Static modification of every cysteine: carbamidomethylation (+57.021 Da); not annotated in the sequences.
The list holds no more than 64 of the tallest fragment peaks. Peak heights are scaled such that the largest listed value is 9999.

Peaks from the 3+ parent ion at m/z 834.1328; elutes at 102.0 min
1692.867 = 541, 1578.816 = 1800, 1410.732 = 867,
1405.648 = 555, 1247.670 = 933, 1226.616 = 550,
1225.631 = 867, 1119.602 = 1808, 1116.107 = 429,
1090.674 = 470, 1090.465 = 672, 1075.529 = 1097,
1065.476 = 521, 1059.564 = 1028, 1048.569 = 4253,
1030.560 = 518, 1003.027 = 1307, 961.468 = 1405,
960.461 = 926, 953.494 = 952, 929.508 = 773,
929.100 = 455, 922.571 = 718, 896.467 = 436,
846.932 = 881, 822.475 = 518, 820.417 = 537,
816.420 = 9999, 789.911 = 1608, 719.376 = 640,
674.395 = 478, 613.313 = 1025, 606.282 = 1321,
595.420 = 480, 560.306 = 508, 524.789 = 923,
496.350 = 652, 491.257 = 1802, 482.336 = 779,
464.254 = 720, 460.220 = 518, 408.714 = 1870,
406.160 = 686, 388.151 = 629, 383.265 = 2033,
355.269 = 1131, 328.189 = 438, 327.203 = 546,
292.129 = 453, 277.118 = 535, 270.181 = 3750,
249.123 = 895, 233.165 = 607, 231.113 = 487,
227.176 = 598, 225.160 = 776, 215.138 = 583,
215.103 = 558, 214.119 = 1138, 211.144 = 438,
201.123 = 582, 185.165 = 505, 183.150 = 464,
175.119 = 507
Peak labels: 822.475 -> y7 | 1048.569 -> y9 | 524.789 -> y9++ | 1119.602 -> y10 | 560.306 -> y10++ | 1247.670 -> y11 | 1410.732 -> y12 | 1578.816 -> y14 | 789.911 -> y14++ | 1692.867 -> y15 | 846.932 -> y15++ | 896.467 -> y16++ | 953.494 -> y17++ | 1003.027 -> y18++ | 1059.564 -> y19++ | 1116.107 -> y20++ | 270.181 -> b3 | 383.265 -> b4 | 496.350 -> b5 | 595.420 -> b6 | 922.571 -> b9 | 1090.674 -> b11 | 1030.560 -> y9-H2O | 355.269 -> a4 | 214.119 -> int. VN | 227.176 -> int. IL | 292.129 -> int. YQ | 327.203 -> int. LVN | 460.220 -> int. PAYQ
First choice: IGVILVNVNPAYQAPEAEYALKK - 0.99
Modified residues: none
Elemental formula: C116H186N28O33
Monoisotopic mass: 2499.3737 Da
Error: +1.1 ppm
Share of listed intensity explained: 47%
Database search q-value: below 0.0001
From protein: Medium-chain acyl-CoA ligase ACSF2, mitochondrial (NEMVEDRAFT_v1g237955, A7RFX5)
Residues: 145-167
Order not shown by the fragments: I1-V3, P10-A11, P15-E16, A17-K23

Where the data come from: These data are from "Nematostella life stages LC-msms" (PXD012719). Source organism: Nematostella vectensis. Digestion of the proteins employed trypsin. MS/MS on Q Exactive, fragmentation by HCD.